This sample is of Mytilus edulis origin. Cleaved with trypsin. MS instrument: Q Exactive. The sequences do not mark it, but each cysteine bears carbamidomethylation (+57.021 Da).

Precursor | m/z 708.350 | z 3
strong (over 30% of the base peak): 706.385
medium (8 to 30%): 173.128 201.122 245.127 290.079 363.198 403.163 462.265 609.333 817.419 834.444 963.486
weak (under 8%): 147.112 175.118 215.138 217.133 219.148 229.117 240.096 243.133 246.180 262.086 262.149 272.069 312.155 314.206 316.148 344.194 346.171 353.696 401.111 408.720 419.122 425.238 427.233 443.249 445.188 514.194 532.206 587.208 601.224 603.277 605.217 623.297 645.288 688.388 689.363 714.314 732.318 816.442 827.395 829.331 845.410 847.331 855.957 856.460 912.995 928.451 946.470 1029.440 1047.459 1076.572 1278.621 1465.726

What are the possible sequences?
{"SILECELSDLEQPFVTSR": 0.99}

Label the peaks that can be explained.
m/z 173.128: a2
m/z 175.118: y1
m/z 201.122: b2
m/z 215.138: LE-CO internal
m/z 229.117: DL internal
m/z 243.133: LE internal
m/z 245.127: y2-NH3
m/z 262.086: EC-CO internal
m/z 262.149: y2
m/z 272.069: EC-H2O internal
m/z 290.079: EC internal
m/z 314.206: b3
m/z 316.148: LSD internal
m/z 344.194: PFV internal
m/z 346.171: y3-NH3
m/z 353.696: y6^2
m/z 363.198: y3
m/z 401.111: ECE-H2O internal
m/z 403.163: LEC internal
m/z 408.720: y7-H2O^2
m/z 419.122: ECE internal
m/z 425.238: b4-H2O
m/z 443.249: b4
m/z 445.188: ELSD internal
m/z 462.265: y4
m/z 532.206: LECE internal
m/z 603.277: b5
m/z 609.333: y5
m/z 689.363: y6-NH3
m/z 706.385: y6
m/z 714.314: b6-H2O
m/z 732.318: b6
m/z 817.419: y7-NH3
m/z 827.395: b7-H2O
m/z 834.444: y7
m/z 845.410: b7
m/z 963.486: y8
m/z 1047.459: b9
m/z 1076.572: y9
m/z 1278.621: y11

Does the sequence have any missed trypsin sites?
No missed sites.

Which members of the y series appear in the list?
y1, y2, y3, y4, y5, y6, y7, y8, y9 and y11.

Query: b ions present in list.
b2, b3, b4, b5, b6, b7 and b9.

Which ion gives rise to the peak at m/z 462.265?
For m/z 462.265, the assignment is y4: the last 4 residues (VTSR), charge 1+.